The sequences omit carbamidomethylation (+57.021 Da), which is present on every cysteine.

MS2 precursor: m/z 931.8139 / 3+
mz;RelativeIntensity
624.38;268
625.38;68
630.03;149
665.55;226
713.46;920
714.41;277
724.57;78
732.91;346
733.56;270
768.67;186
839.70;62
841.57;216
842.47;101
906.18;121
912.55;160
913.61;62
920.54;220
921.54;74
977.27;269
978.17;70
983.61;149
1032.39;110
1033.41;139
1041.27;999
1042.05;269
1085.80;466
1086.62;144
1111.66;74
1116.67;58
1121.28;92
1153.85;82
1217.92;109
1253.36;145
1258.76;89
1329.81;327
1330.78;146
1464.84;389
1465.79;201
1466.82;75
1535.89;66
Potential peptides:
  GGRNPAAPAQPVAAAPQQQAAQPQQAGGR (very strong)
Mods: none | Calculated mass: 2792.4179 Da | Precursor error: +0.7 ppm | Intensity explained: 86% | Bonds covered: 14 of 28 | Residues the ladder does not order: G1-A6, P8-Q10, P11-V12, P16-Q18, P23-Q24, G27-R29
Ion assignments: 624.38: b7 | 625.38: b7 iso1 | 630.03: b14²⁺ | 665.55: b15²⁺ | 713.46: y7 | 714.41: y7 iso1 | 732.91: y14²⁺ | 768.67: y15²⁺ | 839.70: y17²⁺ | 841.57: y8 | 842.47: y8 iso1 | 906.18: b19²⁺ | 912.55: y9 | 913.61: y9 iso1 | 920.54: b10 | 921.54: b10 iso1 | 977.27: b21²⁺ | 983.61: y10 | 1041.27: b22²⁺ | 1085.80: y22²⁺ | 1111.66: y11 | 1116.67: b12 | 1121.28: y23²⁺ | 1153.85: b24²⁺ | 1217.92: b25²⁺ | 1253.36: b26²⁺ | 1258.76: b14 | 1329.81: b15 | 1330.78: b15 iso1 | 1464.84: y14 | 1465.79: y14 iso1 | 1535.89: y15

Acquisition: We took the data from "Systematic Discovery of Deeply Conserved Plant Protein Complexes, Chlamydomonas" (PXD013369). The sample originates from Chlamydomonas reinhardtii. Recorded for this sample: run type: fraction series; strain: UTEX 2337 (cell wall-less); material: whole cells; extract: nuclear extract (CelLytic PN kit); method: size exclusion fractionation (BioSep-SEC-s4000), Orbitrap Fusion; fraction: 27. Peptides were produced with trypsin as the protease. Fragment tolerance: 0.5 m/z.